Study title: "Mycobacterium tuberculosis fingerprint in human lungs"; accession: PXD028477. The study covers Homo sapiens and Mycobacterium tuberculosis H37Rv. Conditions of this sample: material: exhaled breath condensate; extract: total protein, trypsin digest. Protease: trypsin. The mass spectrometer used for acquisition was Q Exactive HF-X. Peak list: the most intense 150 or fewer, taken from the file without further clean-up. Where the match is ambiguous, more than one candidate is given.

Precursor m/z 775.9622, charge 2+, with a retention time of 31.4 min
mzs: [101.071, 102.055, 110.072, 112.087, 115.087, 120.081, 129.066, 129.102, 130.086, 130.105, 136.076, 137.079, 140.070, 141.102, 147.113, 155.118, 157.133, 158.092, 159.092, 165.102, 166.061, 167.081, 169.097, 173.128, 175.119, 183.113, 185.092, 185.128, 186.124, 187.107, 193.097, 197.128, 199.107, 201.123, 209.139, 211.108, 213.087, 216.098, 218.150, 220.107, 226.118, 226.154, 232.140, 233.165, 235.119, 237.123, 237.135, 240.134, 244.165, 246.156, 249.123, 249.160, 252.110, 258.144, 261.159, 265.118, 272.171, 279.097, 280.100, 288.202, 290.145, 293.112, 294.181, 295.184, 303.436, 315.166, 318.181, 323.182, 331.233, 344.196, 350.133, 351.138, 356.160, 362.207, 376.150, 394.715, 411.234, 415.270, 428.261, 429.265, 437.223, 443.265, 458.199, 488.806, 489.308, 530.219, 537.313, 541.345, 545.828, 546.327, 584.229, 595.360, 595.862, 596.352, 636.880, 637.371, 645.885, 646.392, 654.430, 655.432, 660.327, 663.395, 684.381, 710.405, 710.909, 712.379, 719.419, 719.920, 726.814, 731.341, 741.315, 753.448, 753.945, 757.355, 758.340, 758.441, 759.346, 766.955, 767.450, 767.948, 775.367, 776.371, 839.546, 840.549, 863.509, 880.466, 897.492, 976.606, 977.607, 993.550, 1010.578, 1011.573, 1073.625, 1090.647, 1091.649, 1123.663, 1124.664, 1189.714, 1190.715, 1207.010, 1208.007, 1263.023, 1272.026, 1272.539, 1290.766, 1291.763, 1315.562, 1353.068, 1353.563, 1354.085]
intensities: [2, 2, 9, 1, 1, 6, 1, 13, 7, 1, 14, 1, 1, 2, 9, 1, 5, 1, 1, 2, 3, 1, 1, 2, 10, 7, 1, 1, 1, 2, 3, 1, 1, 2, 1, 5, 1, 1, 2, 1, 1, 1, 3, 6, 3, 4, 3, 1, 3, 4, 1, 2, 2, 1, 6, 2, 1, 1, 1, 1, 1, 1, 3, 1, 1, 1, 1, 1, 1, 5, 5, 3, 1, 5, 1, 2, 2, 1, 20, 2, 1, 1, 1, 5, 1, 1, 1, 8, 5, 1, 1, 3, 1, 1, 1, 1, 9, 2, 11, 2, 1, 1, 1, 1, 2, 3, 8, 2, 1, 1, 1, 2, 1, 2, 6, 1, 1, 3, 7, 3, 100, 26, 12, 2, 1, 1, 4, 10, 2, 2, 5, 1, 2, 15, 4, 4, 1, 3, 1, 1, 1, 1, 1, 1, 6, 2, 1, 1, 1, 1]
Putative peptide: IFTVNHK[Carbamidomethyl]LLPVGR (90%)
Mods: carbamidomethylation on K7
Elemental formula: C72H119N21O17
Mass error: +0.4 ppm
Share of listed intensity explained: 46%
Bonds covered: 11 of 12
Source protein: Complement C3 (C3, P01024)
Protein positions: 149-161
Measured neutral mass: 1549.910 Da
Assignments:
| m/z | ion |
|---|---|
| 110.07 | Imm-H |
| 112.09 | Imm-R-NH3 |
| 120.08 | Imm-F |
| 158.09 | y1-NH3 |
| 173.13 | int TV-CO |
| 175.12 | y1 |
| 183.11 | int TV-H2O |
| 197.13 | int PV |
| 201.12 | int TV |
| 232.14 | y2 |
| 233.17 | a2 |
| 249.12 | int FT |
| 252.11 | int NH |
| 261.16 | b2 |
| 315.17 | int TVN |
| 323.18 | int HK[Carbamidomethyl] |
| 344.20 | b3-H2O |
| 362.21 | b3 |
| 411.23 | y4-NH3 |
| 428.26 | y4 |
| 429.27 | y4 isotope |
| 437.22 | int NHK[Carbamidomethyl] |
| 443.27 | b4-H2O |
| 488.81 | y8 2+ |
| 489.31 | y8 2+ isotope |
| 537.31 | y9-NH3 2+ |
| 541.35 | y5 |
| 545.83 | y9 2+ |
| 546.33 | y9 2+ isotope |
| 595.36 | y10 2+ |
| 595.86 | y10 2+ isotope |
| 636.88 | y11-H2O 2+ |
| 637.37 | y11-NH3 2+ |
| 645.89 | y11 2+ |
| 646.39 | y11 2+ isotope |
| 654.43 | y6 |
| 655.43 | y6 isotope |
| 684.38 | a6 |
| 710.91 | y12-NH3 2+ |
| 712.38 | b6 |
| 719.42 | y12 2+ |
| 719.92 | y12 2+ isotope |
| 766.96 | p-H2O 2+ |
| 767.45 | p-NH3 2+ |
| 767.95 | p-NH3 2+ isotope |
| 839.55 | y7 |
| 840.55 | y7 isotope |
| 880.47 | b7-NH3 |
| 897.49 | b7 |
| 976.61 | y8 |
| 977.61 | y8 isotope |
| 993.55 | b8-NH3 |
| 1010.58 | b8 |
| 1011.57 | b8 isotope |
| 1073.63 | y9-NH3 |
| 1090.65 | y9 |
| 1091.65 | y9 isotope |
| 1123.66 | b9 |
| 1124.66 | b9 isotope |
| 1189.71 | y10 |
| 1190.72 | y10 isotope |
| 1290.77 | y11 |
| 1291.76 | y11 isotope |